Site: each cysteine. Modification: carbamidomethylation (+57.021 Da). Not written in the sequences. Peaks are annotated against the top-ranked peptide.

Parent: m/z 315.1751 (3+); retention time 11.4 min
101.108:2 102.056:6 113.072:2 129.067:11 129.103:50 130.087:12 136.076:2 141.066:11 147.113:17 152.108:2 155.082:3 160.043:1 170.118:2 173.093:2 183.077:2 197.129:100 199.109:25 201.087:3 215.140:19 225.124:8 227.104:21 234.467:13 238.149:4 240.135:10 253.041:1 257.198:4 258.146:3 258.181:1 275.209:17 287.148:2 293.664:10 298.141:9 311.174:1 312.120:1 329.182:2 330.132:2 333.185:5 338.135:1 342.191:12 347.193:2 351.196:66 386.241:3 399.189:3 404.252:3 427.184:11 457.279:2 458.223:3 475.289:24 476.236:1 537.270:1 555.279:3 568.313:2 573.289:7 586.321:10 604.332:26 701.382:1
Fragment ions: imm. K at 101.108, a_1 at 102.056, y_1-H2O at 129.103, y_1-NH3 at 130.087, y_1 at 147.113, internal-EA-CO at 173.093, internal-EA-H2O at 183.077, internal-PE-CO at 199.109, internal-EA at 201.087, a_2 at 215.140, b_2-H2O at 225.124, internal-PE at 227.104, y_6+++ at 234.467, y_4++ at 238.149, internal-EK-H2O at 240.135, y_2-H2O at 257.198, internal-EK at 258.146, y_2-NH3 at 258.181, y_2 at 275.209, y_5-H2O++ at 293.664, internal-PEA at 298.141, internal-AEK-H2O at 311.174, internal-EAE-H2O at 312.120, internal-AEK at 329.182, internal-EAE at 330.132, y_6-H2O++ at 342.191, y_6++ at 351.196, y_3-H2O at 386.241, y_3 at 404.252, internal-PEAE at 427.184, y_4-H2O at 457.279, internal-EAEK at 458.223, y_4 at 475.289, internal-PEAEK at 555.279, y_5-H2O at 586.321, y_5 at 604.332, y_6 at 701.382
Peptide matches:
#1 ELPEAEKK (confidence 0.99)
PTMs: none
Chemical formula: C41H70N10O15
Calculated monoisotopic mass: 942.5022 Da
Error: +1.3 ppm
Explained intensity: 72%
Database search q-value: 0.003
Organism: Mus musculus
Neutral mass: 942.503 Da
Order not fixed by the main ion series: E1-L2

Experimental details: Organism of origin: Mus musculus. Recorded for this sample: material: sperm; extract: acid-extracted protein, gel band of protamine 1 and 2. Cleavage enzyme: trypsin. For these measurements the instrument was Q Exactive.